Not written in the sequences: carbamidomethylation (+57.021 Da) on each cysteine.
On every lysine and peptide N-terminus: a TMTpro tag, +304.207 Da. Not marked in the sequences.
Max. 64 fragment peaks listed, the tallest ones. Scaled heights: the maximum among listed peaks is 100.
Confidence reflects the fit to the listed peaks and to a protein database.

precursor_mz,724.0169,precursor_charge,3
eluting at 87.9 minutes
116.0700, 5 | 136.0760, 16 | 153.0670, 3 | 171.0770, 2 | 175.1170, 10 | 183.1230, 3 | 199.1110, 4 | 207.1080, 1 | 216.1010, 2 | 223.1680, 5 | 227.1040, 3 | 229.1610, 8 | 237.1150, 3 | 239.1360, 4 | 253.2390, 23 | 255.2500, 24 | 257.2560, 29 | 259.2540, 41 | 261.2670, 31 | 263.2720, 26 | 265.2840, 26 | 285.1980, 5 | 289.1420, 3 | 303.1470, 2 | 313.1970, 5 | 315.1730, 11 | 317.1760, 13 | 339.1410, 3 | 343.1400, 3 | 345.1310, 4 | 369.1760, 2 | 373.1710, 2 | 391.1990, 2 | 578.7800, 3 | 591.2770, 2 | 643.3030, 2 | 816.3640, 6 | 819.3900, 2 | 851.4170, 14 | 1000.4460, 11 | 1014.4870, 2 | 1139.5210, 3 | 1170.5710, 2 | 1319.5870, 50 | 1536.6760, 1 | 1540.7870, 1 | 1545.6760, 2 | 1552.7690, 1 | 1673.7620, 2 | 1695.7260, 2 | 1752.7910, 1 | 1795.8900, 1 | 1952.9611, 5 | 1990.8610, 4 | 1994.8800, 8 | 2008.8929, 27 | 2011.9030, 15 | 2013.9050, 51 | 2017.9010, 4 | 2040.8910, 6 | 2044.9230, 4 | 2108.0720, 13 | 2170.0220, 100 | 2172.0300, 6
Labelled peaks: 175.12 y1; 816.36 y7; 1000.45 y9; 578.78 y10^2; 1319.59 y11; 1695.73 y14; 851.42 b5; 1014.49 b6; 1170.57 b7; 819.39 b12^2; 1139.52 y10-NH3; 2170.02 prec; 136.08 immonium Y
Likeliest peptide: GLCTDYRPSPEGWGDR (confidence 90%)
Elemental formula: C87[13C]7H141N25[15N]2O30S
Calculated monoisotopic mass: 2169.0234 Da
Cleavages seen: 7 of 15
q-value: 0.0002
Observed mass: 2169.029 Da
Order not shown by the fragments: G1-L2, C3-D5, P8-S9, P10-G12, W13-D15

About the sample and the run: This sample is of Cricetulus griseus origin. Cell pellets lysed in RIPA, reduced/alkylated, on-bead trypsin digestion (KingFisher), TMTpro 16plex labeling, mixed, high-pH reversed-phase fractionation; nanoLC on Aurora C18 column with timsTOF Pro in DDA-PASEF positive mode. Sample details: run type: fraction series; strain: CHO-K1 GS; material: cells; extract: tryptic peptides, high pH reversed-phase fraction; fraction: fraction 2. The digest was prepared with trypsin. Acquisition instrument: timsTOF Pro.